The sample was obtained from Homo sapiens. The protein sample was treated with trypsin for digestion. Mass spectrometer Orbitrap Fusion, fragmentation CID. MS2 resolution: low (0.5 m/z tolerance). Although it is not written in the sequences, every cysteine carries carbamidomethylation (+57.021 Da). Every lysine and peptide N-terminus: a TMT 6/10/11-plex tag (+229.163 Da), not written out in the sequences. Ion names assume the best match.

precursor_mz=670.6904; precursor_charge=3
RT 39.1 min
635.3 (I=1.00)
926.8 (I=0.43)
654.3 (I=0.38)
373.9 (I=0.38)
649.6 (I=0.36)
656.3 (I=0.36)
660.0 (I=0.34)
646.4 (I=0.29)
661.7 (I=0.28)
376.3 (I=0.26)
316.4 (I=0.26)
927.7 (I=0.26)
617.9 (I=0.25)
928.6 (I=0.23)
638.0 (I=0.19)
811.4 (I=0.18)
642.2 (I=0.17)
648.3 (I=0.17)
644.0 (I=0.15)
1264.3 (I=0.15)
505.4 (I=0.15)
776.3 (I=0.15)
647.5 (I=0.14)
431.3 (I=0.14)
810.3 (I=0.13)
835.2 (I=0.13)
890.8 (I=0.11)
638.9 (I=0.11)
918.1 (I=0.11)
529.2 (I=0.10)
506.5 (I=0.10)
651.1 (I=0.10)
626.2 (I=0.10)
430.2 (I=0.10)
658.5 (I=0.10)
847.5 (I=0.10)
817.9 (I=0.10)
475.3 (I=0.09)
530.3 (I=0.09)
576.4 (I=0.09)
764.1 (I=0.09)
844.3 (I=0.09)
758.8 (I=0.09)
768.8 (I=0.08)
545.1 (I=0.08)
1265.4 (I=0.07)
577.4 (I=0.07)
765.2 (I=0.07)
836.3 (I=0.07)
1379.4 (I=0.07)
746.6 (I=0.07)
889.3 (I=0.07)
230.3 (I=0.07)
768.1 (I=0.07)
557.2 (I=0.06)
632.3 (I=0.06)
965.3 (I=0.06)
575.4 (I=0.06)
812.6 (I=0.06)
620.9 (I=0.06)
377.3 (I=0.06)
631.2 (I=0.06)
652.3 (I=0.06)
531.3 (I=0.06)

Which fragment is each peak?
376.3 = y1 +K, 475.3 = y2 +V, 631.2 = y3 +R, 316.4 = y3²⁺, 373.9 = y4²⁺ +D, 431.3 = y5²⁺ +D, 617.9 = y8²⁺ +LME, 847.5 = y12²⁺, 776.3 = b5, 889.3 = b6 +L, 575.4 = b8²⁺ +ME, 1379.4 = b10 +DD, 768.8 = b11²⁺ +R, 817.9 = b12²⁺ +V, 377.3 = y1 isotope

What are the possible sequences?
{"STTQELMEDDRVK": "high"}

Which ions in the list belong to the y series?
y1, y2, y3, y4, y5, y8 and y12.

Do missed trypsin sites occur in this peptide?
Total missed: 1 (after R11).